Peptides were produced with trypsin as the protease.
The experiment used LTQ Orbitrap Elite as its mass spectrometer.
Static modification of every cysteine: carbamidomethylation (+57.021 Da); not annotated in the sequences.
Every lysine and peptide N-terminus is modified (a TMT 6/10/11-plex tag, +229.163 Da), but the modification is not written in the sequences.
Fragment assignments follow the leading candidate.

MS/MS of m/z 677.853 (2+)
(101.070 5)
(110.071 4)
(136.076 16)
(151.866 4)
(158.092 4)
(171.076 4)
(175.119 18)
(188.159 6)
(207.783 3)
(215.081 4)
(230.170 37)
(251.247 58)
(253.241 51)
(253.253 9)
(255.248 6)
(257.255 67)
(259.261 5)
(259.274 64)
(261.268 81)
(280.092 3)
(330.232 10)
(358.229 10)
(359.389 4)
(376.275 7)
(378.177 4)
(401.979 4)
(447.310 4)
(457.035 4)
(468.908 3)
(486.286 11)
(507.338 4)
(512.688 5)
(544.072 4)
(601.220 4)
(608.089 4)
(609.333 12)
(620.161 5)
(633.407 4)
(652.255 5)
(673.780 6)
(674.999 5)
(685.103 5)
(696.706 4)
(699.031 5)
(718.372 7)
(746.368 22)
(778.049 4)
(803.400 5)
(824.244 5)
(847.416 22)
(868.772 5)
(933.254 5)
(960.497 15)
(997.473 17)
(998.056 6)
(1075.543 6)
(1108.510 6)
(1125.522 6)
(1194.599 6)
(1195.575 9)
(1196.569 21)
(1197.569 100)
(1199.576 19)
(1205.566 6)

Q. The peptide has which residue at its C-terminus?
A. R (arginine).

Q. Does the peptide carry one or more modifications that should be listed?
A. Modifications to report: none.

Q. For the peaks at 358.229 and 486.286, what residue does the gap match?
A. They sit 128.057 apart, and that matches glutamine (Q) (residue mass 128.059).

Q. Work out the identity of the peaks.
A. 175.119 -> y1 +R, 609.333 -> y5, 997.473 -> y8 +QME, 358.229 -> b1 +Q, 486.286 -> b2 +Q, 746.368 -> b4 +ME, 847.416 -> b5 +T, 960.497 -> b6 +I, 158.092 -> y1-NH3, 378.177 -> y3-NH3, 330.232 -> a1, 718.372 -> a4, 101.070 -> imm. Q, 136.076 -> imm. Y, 230.170 -> cleaved tag

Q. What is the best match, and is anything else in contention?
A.
* QQMETIYGR - 99%

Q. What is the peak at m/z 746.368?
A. m/z 746.368 is identified as b4, representing the first 4 residues (QQME), charge 1+.

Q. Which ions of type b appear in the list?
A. b1, b2, b4, b5 and b6.